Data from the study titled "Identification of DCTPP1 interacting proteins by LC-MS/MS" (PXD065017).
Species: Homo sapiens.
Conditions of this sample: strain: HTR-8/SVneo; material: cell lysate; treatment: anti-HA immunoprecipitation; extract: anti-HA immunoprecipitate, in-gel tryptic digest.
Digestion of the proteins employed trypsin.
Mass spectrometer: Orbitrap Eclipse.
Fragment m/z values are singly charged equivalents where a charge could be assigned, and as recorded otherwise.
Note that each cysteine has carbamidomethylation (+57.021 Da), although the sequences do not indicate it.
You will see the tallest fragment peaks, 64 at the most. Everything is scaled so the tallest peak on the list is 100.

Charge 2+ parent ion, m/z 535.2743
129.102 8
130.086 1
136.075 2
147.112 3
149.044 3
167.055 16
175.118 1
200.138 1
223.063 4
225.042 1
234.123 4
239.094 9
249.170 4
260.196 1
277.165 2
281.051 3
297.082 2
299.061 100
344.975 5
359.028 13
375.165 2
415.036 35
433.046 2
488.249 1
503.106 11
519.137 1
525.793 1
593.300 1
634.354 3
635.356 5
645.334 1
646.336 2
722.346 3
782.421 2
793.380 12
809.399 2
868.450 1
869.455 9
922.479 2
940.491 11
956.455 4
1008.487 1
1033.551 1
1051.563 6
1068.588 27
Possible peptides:
  (+26.02)-LHAEFAAER 0.35
  something unlisted 0.65
What each peak is: y1 = 175.118, y5 = 593.300, y6 = 722.346, y7 = 793.380, b2 = 277.165, a2 = 249.170